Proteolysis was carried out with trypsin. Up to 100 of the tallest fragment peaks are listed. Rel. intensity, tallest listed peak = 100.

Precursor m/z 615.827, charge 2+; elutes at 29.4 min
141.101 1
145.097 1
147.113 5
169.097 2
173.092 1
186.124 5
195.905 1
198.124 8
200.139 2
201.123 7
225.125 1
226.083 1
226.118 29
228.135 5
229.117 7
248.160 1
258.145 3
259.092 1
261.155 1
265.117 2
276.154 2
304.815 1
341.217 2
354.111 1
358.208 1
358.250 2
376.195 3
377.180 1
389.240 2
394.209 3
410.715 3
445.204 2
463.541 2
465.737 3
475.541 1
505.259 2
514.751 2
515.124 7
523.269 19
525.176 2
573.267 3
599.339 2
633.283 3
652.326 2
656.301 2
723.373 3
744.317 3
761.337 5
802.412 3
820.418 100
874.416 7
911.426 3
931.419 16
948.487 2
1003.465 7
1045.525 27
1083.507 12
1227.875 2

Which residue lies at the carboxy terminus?
K, lysine.

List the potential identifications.
GKPQPAFEQTK (confidence 99%)

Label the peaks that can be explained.
147.113 y1; 169.097 b2-NH3; 186.124 b2; 198.124 int(PQ-CO); 226.118 int(PQ); 248.160 y2; 358.208 y3-H2O; 394.209 b4-NH3; 410.715 y7 2+; 445.204 int(PAFE); 465.737 y8-H2O 2+; 505.259 y4; 514.751 y9-NH3 2+; 523.269 y9 2+; 573.267 int(PAFEQ); 652.326 y5; 723.373 y6; 802.412 y7-H2O; 820.418 y7; 948.487 y8; 1045.525 y9